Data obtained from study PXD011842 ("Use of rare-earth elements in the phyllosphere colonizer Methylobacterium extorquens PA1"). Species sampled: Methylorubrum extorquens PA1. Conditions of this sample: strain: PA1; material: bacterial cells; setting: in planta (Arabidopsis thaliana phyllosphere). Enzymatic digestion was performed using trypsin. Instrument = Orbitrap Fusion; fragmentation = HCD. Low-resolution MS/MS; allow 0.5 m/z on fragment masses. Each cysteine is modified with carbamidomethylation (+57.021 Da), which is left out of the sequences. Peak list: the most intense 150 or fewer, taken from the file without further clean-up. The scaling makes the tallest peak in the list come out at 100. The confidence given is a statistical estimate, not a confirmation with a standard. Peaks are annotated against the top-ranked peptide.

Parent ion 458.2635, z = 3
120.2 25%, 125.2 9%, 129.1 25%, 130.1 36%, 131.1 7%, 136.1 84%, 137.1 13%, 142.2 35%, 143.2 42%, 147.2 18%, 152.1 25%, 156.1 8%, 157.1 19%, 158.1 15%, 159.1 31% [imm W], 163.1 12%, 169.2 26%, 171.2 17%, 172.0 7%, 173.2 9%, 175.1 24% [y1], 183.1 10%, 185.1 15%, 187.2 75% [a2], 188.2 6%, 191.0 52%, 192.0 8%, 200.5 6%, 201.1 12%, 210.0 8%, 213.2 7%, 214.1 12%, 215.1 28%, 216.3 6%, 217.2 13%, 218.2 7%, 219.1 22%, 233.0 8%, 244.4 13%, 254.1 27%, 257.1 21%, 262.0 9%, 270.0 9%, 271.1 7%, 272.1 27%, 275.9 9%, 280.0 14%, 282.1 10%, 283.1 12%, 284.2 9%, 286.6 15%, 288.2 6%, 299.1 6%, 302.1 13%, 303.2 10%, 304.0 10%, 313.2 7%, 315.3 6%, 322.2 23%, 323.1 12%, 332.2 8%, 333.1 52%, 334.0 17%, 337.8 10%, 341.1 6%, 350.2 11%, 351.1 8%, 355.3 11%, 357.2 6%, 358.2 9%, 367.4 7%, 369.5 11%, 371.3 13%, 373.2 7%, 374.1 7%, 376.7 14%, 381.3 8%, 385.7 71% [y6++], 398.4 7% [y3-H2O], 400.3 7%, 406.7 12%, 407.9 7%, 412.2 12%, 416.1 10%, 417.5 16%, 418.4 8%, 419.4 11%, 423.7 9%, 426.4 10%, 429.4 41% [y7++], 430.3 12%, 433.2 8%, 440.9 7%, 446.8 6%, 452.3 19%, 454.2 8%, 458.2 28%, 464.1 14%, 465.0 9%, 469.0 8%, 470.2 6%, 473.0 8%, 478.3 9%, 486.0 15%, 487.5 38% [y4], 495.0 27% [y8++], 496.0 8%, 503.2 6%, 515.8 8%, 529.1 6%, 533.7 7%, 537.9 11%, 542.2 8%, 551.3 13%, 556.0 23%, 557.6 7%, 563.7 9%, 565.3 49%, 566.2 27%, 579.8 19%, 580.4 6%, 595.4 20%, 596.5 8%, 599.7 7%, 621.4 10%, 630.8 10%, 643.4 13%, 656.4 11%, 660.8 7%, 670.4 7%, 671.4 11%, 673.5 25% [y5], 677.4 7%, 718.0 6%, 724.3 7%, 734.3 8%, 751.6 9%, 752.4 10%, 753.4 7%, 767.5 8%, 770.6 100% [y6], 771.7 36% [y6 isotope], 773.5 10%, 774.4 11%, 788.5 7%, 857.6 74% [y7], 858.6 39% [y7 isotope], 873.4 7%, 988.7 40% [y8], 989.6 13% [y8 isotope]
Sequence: LTGLMSPWALKR
Posterior probability: 0.99
Alternative assignments: nothing close
Mods: none | Monoisotopic mass: 1371.7697 Da | Explained intensity: 26% | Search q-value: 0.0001 | Protein match: PrkA family serine protein kinase (BK022_07615, A0A1S1P685) | Location: 178-189 | Organism: Methylorubrum extorquens | Measured neutral mass: 1371.769 Da | Order not shown by the fragments: L1-L4, A9-K11